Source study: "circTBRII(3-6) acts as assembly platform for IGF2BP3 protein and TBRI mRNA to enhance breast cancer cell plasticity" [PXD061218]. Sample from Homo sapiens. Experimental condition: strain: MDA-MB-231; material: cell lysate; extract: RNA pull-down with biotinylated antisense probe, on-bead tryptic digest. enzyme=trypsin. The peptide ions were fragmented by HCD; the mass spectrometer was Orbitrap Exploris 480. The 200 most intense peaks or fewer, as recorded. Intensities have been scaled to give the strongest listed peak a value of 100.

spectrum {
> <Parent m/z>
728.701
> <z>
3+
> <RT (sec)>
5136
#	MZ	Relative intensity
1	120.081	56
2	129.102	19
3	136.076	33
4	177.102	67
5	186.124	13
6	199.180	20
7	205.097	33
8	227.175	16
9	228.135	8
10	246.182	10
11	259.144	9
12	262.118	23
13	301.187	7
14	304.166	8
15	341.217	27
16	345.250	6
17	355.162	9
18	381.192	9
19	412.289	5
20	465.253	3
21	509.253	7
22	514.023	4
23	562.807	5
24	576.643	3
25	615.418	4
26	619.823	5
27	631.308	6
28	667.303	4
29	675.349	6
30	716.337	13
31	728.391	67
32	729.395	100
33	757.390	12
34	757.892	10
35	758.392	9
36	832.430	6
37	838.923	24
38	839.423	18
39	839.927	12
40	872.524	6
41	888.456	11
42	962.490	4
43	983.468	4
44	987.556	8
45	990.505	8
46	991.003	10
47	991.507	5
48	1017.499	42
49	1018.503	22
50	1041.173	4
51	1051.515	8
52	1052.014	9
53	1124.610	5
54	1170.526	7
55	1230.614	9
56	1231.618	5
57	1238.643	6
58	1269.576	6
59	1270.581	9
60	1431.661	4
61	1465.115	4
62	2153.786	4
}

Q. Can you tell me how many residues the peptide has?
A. 20 residues.

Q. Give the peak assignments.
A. 246.18 = y2, 345.25 = y3, 615.42 = y6, 872.52 = y9, 987.56 = y10, 1124.61 = y11, 562.81 = y11²⁺, 1238.64 = y12, 619.82 = y12²⁺, 757.39 = y14²⁺, 838.92 = y15²⁺, 888.46 = y16²⁺, 990.51 = y18²⁺, 205.10 = b2, 262.12 = b3, 129.10 = y1-H2O, 675.35 = y13-NH3²⁺, 177.10 = a2, 304.17 = internal-GFV, 341.22 = internal-AAVV, 120.08 = imm. F, 136.08 = imm. Y, 757.89 = y14²⁺+i, 758.39 = y14²⁺+2i, 839.42 = y15²⁺+i, 839.93 = y15²⁺+2i, 991.00 = y18²⁺+i, 991.51 = y18²⁺+2i

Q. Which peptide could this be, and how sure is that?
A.
1) GFGFVYFQNHDAADKAAVVK [secure]